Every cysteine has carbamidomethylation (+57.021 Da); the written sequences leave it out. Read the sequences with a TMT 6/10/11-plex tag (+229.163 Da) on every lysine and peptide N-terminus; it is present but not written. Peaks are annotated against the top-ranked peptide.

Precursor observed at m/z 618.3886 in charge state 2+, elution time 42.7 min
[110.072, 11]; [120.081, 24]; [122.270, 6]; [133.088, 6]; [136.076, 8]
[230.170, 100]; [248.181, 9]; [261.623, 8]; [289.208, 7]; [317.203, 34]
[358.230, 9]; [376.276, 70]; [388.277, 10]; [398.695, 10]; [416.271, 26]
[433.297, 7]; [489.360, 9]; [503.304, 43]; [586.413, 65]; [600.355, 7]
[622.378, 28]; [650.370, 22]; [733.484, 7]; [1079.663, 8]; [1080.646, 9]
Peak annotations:
- imm(F), 120.081
- cleaved tag, 230.170
- a(1), 289.208
- b(1), 317.203
- y(1), 376.276
- a(2), 388.277
- b(2), 416.271
- y(2), 489.360
- b(3), 503.304
- y(3), 586.413
- a(4), 622.378
- b(4), 650.370
- y(4), 733.484
Best candidate: SVSFPIK (very high)
PTMs: only the fixed ones; Chemical formula: C53[13C]8H100N10[15N]2O14; Calculated monoisotopic mass: 1234.7691 Da; Share of listed intensity explained: 82%; Cleavages seen: 6 of 6; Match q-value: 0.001; Neutral mass: 1234.763 Da; Cleavage: one end was not made by the enzyme; Residues whose order the peaks leave open: none

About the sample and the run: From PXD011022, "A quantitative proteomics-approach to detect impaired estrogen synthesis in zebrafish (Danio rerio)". Material from Danio rerio was analysed. Sample details: material: liver; time: 21 days exposure. Digestion enzyme: trypsin. Instrument used: Q Exactive.